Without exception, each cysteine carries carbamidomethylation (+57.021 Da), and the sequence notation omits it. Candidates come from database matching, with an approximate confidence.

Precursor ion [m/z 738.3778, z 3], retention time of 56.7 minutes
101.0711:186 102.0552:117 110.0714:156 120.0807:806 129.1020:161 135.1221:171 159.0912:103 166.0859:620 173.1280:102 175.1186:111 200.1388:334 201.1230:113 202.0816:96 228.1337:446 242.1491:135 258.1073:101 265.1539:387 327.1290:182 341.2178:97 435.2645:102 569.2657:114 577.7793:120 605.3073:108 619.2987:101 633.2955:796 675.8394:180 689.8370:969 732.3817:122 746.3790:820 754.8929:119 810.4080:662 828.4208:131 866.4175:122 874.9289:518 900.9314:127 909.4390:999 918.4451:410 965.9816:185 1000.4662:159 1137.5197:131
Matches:
1) SNIDRLEGDHQLLQESLVF [almost certain, 99%]
Mods: none | Chemical formula: C96H153N27O33 | Theoretical neutral mass: 2212.1124 Da | Mass error: -0.4 ppm | Intensity explained: 84% | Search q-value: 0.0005
Interpreted peaks: 166.0859 -> y1 | 265.1539 -> y2 | 202.0816 -> b2 | 828.4208 -> b7 | 1000.4662 -> b9 | 1137.5197 -> b10 | 569.2657 -> b10++ | 633.2955 -> b11++ | 689.8370 -> b12++ | 746.3790 -> b13++ | 810.4080 -> b14++ | 874.9289 -> b15++ | 918.4451 -> b16++ | 866.4175 -> b15-NH3++ | 909.4390 -> b16-H2O++ | 965.9816 -> b17-H2O++ | 173.1280 -> internal SL-CO | 200.1388 -> internal NI-CO | 201.1230 -> internal SL | 228.1337 -> internal NI | 242.1491 -> internal QL | 258.1073 -> internal QE | 101.0711 -> immonium Q | 102.0552 -> immonium E | 110.0714 -> immonium H | 120.0807 -> immonium F

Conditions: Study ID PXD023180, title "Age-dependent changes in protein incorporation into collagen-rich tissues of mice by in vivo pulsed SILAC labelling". Source organism: Mus musculus. Recorded for this sample: treatment: pulsed SILAC heavy lysine diet. The sample was digested using trypsin. Dissociation method: HCD.